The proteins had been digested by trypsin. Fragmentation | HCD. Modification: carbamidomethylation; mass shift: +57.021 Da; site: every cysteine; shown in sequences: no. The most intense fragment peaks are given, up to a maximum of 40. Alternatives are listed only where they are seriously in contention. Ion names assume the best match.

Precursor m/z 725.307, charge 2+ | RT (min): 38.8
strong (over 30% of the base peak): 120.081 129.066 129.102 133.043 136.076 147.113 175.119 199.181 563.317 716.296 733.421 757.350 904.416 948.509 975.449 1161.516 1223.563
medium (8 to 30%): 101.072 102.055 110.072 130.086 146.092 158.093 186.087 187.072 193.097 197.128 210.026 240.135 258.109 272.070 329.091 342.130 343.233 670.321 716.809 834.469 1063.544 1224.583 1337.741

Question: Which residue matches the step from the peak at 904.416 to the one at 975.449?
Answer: Taking the difference yields 71.033, in agreement with alanine (A), residue mass 71.037.

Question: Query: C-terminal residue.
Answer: R = arginine.

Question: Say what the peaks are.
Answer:
m/z 175.12: y1
m/z 670.32: y6
m/z 757.35: y7
m/z 904.42: y8
m/z 975.45: y9
m/z 1161.52: y11
m/z 158.09: y1-NH3
m/z 272.07: b2-NH3
m/z 329.09: b3-NH3
m/z 101.07: a1
m/z 716.30: precursor-H2O²⁺
m/z 258.11: internal-GEA
m/z 102.06: E immonium
m/z 120.08: F immonium
m/z 133.04: C(cam) immonium

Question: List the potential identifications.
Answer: QCGEAFSSSSSFR (0.99)

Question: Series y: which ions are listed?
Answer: y1, y6, y7, y8, y9 and y11.

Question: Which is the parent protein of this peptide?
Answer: Zinc finger protein 69 (ZNF69, Q9UC07), residues 510 to 522.

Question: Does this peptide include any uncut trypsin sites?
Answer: Missed sites: 0.